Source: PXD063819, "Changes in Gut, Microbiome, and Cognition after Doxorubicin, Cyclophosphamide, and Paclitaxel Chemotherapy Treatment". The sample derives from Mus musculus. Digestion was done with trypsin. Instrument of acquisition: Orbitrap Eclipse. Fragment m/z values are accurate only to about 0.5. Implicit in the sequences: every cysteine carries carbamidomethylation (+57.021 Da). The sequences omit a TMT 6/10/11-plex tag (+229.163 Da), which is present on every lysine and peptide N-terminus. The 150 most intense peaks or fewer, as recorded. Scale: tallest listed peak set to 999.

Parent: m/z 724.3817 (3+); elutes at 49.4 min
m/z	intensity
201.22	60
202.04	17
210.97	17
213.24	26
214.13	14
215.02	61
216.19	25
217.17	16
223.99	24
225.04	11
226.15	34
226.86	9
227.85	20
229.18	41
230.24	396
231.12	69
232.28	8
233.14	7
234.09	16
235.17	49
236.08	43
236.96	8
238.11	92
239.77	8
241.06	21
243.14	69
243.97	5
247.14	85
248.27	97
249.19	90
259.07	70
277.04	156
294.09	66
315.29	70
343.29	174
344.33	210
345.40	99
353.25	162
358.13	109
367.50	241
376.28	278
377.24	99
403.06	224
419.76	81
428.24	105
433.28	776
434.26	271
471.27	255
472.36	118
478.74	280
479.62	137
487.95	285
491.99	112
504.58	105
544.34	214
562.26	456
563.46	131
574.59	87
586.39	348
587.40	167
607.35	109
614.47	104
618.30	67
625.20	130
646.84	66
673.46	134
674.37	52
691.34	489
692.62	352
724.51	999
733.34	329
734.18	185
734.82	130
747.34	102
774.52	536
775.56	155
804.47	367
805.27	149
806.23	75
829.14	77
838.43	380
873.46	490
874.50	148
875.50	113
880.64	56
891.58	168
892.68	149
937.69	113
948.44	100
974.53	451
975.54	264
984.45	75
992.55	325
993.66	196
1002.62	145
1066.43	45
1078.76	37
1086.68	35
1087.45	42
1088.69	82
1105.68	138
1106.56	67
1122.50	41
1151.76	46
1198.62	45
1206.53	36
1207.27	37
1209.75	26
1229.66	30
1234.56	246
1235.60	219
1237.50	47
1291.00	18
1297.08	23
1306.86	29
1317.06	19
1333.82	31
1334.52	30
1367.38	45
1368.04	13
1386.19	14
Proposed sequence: LQDFASTIEVM[+15.9949]EEGK
Confidence: very high
Theoretical neutral mass: 2170.1233 Da | Intensity explained: 50% | Cleavages seen: 14 of 14 | Organism: Mus musculus | Order taken from the database: none
Fragment assignments: 315.29 [a1]; 343.29 [b1]; 376.28 [y1]; 377.24 [y1 iso1]; 419.76 [y5++]; 433.28 [y2]; 434.26 [y2 iso1]; 471.27 [b2]; 487.95 [b7-H2O++]; 544.34 [y3-H2O or b8-H2O++]; 562.26 [y3]; 586.39 [b3]; 587.40 [b3 iso1]; 618.30 [b9++]; 691.34 [y4]; 733.34 [b4]; 734.18 [b4 iso1]; 804.47 [b5]; 805.27 [b5 iso1]; 838.43 [y5]; 873.46 [b6-H2O]; 874.50 [b6-H2O iso1]; 891.58 [b6]; 974.53 [b7-H2O]; 975.54 [b7-H2O iso1]; 992.55 [b7]; 993.66 [b7 iso1]; 1066.43 [y7]; 1105.68 [b8]; 1106.56 [b8 iso1]; 1234.56 [b9]; 1235.60 [b9 iso1]; 1333.82 [b10]